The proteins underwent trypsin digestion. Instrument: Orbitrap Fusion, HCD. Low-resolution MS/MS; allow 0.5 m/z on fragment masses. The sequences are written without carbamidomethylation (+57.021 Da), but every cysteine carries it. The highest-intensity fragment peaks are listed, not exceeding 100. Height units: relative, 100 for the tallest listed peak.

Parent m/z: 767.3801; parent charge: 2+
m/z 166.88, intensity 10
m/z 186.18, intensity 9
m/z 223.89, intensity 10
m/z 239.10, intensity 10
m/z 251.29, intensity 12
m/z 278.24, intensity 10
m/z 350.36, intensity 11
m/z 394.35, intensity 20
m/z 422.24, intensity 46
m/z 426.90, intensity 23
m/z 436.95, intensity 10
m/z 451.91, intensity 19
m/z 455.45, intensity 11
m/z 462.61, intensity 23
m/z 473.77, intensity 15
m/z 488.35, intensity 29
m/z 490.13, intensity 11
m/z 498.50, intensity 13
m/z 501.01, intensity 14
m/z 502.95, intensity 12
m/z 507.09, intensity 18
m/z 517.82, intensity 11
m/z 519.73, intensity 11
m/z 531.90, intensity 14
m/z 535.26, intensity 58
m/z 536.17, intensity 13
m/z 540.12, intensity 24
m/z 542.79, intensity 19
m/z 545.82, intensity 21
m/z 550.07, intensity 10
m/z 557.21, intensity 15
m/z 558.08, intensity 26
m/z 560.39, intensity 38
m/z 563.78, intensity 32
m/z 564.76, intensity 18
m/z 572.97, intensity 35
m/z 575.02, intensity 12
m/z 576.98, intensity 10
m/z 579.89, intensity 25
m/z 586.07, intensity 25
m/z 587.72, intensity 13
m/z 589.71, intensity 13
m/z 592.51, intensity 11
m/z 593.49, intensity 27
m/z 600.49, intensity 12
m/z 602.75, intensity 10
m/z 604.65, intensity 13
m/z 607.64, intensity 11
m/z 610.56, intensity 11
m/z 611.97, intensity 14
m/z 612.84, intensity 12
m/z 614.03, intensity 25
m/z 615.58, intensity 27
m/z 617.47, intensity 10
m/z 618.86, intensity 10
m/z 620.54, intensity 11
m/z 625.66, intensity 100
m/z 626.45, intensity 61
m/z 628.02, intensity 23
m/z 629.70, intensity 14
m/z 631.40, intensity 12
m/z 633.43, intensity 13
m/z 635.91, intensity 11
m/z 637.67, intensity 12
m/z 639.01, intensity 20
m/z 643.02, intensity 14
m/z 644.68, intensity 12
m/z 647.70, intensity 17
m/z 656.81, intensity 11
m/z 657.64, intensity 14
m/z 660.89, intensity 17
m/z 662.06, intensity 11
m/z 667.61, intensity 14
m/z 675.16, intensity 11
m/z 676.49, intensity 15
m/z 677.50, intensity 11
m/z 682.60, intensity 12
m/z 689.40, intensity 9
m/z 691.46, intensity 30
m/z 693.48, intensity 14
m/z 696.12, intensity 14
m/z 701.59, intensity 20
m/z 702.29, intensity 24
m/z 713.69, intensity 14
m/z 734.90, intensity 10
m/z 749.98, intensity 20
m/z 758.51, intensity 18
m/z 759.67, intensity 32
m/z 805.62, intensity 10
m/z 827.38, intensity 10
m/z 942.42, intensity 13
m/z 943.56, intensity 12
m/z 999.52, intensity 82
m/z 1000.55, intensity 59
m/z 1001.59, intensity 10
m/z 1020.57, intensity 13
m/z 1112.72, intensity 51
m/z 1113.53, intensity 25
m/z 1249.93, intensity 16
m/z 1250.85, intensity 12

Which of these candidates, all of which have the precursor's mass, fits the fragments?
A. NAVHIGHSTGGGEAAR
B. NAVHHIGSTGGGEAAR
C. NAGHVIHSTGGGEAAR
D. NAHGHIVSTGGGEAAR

NAVHIGHSTGGGEAAR, candidate A. b and y ions with a match: 16 for A, 13 for B, 9 for C and 7 for D.

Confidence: 0.99
Labelled peaks:
y6: 560.39
y7 +G: 617.47
y9 +ST: 805.62
y10 +H: 942.42
y11 +G: 999.52
y12 +I: 1112.72
y13++ +H: 625.66
b2 +NA: 186.18
b4 +VH: 422.24
b5 +I: 535.26
b6 +G: 592.51
a4 or y9-H2O++: 394.35
precursor-H2O++: 758.51
b5 13C: 536.17
y11 13C: 1000.55
y12 13C: 1113.53